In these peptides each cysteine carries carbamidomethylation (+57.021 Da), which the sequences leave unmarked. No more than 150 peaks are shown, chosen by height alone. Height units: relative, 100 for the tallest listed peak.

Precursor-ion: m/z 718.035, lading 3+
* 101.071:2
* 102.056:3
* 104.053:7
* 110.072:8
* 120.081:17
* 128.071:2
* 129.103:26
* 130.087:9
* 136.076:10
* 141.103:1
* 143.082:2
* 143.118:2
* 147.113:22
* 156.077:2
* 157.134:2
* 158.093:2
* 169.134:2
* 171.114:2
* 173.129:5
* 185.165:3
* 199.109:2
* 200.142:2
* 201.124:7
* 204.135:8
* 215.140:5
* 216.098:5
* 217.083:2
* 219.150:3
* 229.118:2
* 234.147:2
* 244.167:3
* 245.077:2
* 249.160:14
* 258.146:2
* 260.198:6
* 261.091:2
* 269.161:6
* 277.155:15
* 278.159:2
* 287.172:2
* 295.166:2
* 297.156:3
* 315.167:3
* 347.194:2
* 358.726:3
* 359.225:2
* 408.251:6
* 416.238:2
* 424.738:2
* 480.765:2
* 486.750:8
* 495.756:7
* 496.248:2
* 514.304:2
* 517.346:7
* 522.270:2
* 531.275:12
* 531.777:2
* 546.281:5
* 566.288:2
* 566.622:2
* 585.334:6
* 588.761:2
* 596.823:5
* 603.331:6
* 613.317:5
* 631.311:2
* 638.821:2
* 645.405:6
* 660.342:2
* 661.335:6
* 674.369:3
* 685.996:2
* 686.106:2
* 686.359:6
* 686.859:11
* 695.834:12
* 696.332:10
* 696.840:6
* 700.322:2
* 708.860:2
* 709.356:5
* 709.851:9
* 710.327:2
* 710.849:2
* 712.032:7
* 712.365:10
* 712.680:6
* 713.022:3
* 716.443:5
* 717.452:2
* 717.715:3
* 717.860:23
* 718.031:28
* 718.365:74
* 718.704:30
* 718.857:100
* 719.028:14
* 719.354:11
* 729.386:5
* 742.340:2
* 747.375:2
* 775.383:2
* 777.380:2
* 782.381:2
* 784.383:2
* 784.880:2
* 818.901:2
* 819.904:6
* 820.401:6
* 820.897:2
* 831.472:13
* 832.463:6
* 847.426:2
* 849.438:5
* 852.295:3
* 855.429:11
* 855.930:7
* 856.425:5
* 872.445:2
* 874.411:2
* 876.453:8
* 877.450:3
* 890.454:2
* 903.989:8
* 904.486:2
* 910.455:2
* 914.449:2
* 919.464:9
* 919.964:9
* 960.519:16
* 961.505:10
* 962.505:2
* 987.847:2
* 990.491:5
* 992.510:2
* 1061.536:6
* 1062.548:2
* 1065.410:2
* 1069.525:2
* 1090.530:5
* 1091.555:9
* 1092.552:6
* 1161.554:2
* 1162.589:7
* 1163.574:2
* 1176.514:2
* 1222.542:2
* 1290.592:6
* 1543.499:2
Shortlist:
#1 GGTVKAASGFNAMEDAQTLRK | almost certain
PTMs: none
Chemical formula: C90H150N28O31S
Monoisotopic mass: 2151.0743 Da
Bonds covered: 15 of 20
Protein's organism: Homo sapiens
Observed mass: 2151.083 Da
Matched peaks: Imm-Q 101.071 | Imm-E 102.056 | Imm-M 104.053 | Imm-F 120.081 | y1-H2O 129.103 | y1-NH3 130.087 | internal-AA 143.082 | y1 147.113 | internal-TV-CO 173.129 | y3-NH3++ 200.142 | internal-TV 201.124 | internal-TL 215.140 | b3 216.098 | internal-ED-CO 217.083 | internal-ED 245.077 | internal-GTV 258.146 | internal-ME 261.091 | a4 287.172 | b4-H2O 297.156 | b4 315.167 | y6++ 358.726 | y6++ iso1 359.225 | y7++ 416.238 | y8++ 480.765 | b11-H2O++ 486.750 | b11++ 495.756 | b6 514.304 | y4 517.346 | b12-H2O++ 522.270 | b12++ 531.275 | b12++ iso1 531.777 | y9++ 546.281 | b7 585.334 | y11++ 638.821 | y5 645.405 | b15-NH3++ 710.327 | parent-H2O+++ 712.032 | y12++ 712.365 | parent+++ 718.031 | b9 729.386 | y14-H2O++ 775.383 | y14++ 784.383 | y14++ iso1 784.880 | y15++ 819.904 | y15++ iso1 820.401 | y15++ iso2 820.897 | y7 831.472 | y16++ 855.429 | y16++ iso1 855.930 | y16++ iso2 856.425 | b10 876.453 | b10 iso1 877.450 | y17-H2O++ 910.455 | y17++ 919.464 | y17++ iso1 919.964 | y8 960.519 | a11 962.505 | b11 990.491 | b12 1061.536 | b12 iso1 1062.548 | y9 1091.555 | y9 iso1 1092.552 | y10 1162.589

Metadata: Taxon: Homo sapiens. Sample conditions: method: Q Exactive, LC-MS/MS. Cleavage enzyme: trypsin. The spectra were recorded with HCD fragmentation.